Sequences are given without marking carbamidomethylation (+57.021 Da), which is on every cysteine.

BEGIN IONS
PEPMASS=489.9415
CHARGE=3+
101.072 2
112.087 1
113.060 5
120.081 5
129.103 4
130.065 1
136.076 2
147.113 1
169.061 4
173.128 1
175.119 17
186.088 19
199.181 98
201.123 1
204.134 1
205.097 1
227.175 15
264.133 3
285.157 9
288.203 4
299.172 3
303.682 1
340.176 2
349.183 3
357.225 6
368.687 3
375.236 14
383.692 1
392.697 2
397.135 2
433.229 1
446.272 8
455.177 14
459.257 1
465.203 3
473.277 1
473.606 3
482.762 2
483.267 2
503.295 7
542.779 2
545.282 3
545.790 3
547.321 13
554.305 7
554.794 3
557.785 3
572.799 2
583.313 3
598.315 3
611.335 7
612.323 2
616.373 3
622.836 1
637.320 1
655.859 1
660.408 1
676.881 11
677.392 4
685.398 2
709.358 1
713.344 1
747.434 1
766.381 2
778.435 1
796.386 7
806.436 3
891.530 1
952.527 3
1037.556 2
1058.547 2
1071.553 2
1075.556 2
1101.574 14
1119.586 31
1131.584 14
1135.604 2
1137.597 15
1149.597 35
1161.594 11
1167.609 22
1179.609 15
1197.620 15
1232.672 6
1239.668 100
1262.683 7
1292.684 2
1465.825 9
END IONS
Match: ALVLHCASLVGTAR, favoured, 75%
Peak labels: 1167.61 (y11-NH3), 175.12 (y1), 503.30 (y5), 483.27 (b9++), 685.40 (y7-H2O), 112.09 (imm R-NH3)

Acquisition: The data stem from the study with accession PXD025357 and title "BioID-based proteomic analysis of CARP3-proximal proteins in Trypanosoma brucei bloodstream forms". In terms of species, the sample is from Trypanosoma brucei. The proteins underwent trypsin digestion. MS used: Q Exactive. Fragments with a clear isotope pattern were recalculated as singly charged ions.